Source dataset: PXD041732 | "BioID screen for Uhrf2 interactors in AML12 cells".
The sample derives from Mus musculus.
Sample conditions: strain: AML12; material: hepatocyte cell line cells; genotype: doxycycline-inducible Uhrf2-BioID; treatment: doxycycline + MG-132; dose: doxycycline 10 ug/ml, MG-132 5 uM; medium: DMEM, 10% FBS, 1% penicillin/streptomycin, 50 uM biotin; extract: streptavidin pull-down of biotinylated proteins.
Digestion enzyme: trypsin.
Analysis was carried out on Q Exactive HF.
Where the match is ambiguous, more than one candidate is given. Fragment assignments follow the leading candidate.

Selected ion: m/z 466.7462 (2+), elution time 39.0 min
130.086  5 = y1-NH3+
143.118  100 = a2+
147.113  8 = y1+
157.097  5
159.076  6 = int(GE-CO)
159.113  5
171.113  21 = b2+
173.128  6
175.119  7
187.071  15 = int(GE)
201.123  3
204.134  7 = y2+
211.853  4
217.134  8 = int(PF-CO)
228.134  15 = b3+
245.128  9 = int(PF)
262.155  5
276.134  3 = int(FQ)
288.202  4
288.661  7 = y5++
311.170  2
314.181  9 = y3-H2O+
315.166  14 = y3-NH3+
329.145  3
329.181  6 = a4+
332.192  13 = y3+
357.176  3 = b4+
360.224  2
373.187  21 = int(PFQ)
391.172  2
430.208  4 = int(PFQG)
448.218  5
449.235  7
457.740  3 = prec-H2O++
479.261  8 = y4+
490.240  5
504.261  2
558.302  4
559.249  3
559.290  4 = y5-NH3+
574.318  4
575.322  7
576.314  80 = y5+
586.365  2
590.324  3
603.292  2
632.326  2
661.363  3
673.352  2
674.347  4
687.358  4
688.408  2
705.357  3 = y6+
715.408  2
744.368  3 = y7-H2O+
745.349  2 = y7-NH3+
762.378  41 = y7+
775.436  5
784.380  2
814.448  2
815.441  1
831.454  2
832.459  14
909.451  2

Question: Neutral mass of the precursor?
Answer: 931.478 Da = 2 × (m/z − 1.00728).

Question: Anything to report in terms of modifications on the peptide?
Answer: No, nothing to report.

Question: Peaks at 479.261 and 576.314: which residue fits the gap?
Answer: gap=97.053; residue=proline (P); residue mass=97.053

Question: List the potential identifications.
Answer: GIGEPFQGK, firm, 99%

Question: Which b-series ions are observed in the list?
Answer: b2, b3 and b4.

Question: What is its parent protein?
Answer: Targeting protein for Xklp2 (Tpx2, A2APB8), residues 50 to 58.

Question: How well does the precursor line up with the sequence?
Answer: Taking 466.7454 as the calculated m/z, the error equals +1.6 ppm.

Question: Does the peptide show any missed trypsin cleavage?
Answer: It has none.